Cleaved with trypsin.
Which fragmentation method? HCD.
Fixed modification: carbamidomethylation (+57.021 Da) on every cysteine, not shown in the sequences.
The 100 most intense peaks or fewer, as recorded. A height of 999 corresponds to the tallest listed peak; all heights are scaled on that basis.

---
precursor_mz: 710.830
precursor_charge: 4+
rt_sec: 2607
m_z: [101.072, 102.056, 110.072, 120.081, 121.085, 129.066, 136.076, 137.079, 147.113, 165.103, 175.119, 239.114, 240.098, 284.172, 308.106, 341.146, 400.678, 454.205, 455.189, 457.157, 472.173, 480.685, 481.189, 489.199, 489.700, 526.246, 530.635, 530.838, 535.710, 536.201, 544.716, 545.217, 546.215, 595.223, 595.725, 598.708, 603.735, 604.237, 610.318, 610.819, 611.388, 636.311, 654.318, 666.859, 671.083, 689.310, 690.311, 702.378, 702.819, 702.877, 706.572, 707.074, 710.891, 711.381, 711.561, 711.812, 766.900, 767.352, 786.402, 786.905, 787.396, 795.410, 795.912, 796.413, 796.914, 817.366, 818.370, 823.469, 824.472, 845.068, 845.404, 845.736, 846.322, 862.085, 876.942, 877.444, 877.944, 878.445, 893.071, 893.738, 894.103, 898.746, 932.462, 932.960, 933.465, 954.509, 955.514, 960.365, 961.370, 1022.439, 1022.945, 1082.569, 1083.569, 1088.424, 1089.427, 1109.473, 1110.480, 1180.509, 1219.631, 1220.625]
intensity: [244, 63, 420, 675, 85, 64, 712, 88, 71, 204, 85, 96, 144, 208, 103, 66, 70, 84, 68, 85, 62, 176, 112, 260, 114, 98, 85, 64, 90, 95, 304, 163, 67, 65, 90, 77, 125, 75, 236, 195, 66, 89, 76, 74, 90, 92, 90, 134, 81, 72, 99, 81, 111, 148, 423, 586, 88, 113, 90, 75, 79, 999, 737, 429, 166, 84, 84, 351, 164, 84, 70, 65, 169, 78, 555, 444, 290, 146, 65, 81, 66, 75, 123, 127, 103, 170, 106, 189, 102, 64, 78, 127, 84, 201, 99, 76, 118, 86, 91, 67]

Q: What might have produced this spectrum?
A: FCTHNEGNQYGEAIHQMPDLTLHK, probability 0.99

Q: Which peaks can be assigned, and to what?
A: 147.113 y(1)+ +K, 284.172 y(2)+ +H, 611.388 y(5)+ +LTL, 823.469 y(7)+ +PD, 954.509 y(8)+ +M, 1082.569 y(9)+ +Q, 1219.631 y(10)+ +H, 610.318 y(10)++, 666.859 y(11)++ +I, 702.378 y(12)++ +A, 766.900 y(13)++ +E, 795.410 y(14)++ +G, 876.942 y(15)++ +Y, 845.068 y(22)+++, 308.106 b(2)+ +FC, 846.322 b(7)+, 960.365 b(8)+ +N, 480.685 b(8)++, 1088.424 b(9)+ +Q, 544.716 b(9)++, 786.402 y(14)-H2O++, 932.462 y(16)-NH3++, 472.173 b(8)-NH3++, 535.710 b(9)-H2O++, 536.201 b(9)-NH3++, 706.572 precursor-NH3++++, 239.114 int(TH), 101.072 immonium Q, 102.056 immonium E, 110.072 immonium H, 120.081 immonium F, 136.076 immonium Y, 121.085 immonium F M+1, 137.079 immonium Y M+1, 481.189 b(8)++ M+1, 545.217 b(9)++ M+1, 610.819 y(10)++ M+1, 702.877 y(12)++ M+1, 786.905 y(14)-H2O++ M+1, 795.912 y(14)++ M+1, 796.413 y(14)++ M+2, 796.914 y(14)++ M+3, 824.472 y(7)+ M+1, 845.404 y(22)+++ M+1, 845.736 y(22)+++ M+2, 877.444 y(15)++ M+1, 877.944 y(15)++ M+2, 878.445 y(15)++ M+3, 932.960 y(16)-NH3++ M+1, 933.465 y(16)-NH3++ M+2, 955.514 y(8)+ M+1, 961.370 b(8)+ M+1, 1083.569 y(9)+ M+1, 1089.427 b(9)+ M+1, 1220.625 y(10)+ M+1

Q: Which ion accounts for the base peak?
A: The peak at m/z 795.410 belongs to y(14)++, i.e. the last 14 residues (GEAIHQMPDLTLHK), charge 2+.

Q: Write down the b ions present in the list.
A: b2, b7, b8 and b9.

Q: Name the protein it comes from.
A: Zinc finger protein 57 (ZNF57, Q68EA5), residues 108 to 131.

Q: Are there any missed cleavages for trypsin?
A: No missed cleavages.